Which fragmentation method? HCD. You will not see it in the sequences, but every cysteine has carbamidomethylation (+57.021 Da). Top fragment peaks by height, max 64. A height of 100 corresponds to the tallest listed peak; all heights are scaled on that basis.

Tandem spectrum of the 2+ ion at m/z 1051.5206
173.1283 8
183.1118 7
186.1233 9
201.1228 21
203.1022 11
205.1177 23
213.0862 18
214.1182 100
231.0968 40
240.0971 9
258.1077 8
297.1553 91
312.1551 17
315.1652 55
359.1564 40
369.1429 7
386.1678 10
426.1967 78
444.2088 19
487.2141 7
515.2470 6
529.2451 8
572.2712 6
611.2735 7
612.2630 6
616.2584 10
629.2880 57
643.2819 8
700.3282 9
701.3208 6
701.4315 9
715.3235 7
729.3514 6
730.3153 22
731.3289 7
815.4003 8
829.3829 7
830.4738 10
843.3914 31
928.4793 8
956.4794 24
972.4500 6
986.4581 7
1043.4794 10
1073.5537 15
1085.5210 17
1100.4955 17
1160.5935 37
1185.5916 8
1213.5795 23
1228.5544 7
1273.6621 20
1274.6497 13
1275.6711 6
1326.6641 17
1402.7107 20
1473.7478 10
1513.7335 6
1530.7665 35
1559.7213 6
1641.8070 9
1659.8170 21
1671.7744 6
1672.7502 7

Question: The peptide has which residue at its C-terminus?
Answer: Valine, i.e. V.

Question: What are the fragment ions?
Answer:
y2: 205.12
y6: 701.43
y7: 830.47
y9: 1073.55
y10: 1160.59
y11: 1273.66
y12: 1402.71
y13: 1473.75
y14: 1530.77
b2: 214.12
b3: 315.17
b4: 444.21
b5: 572.27
b6: 629.29
b7: 700.33
b8: 829.38
b15: 1671.77
y14-NH3: 1513.73
y15-NH3: 1641.81
b3-H2O: 297.16
b4-H2O: 426.20
b6-H2O: 611.27
b6-NH3: 612.26
a2: 186.12
internal-VT-CO: 173.13
internal-VT-H2O: 183.11
internal-VT: 201.12
internal-TE-CO: 203.10
internal-TE-H2O: 213.09
internal-TE: 231.10
internal-EQ-H2O: 240.10
internal-EQ: 258.11
internal-TEQ: 359.16
internal-EQGA: 386.17

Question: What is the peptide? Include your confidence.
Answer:
  (carb)-AVTEQGAELSNEERNLLSV (very strong)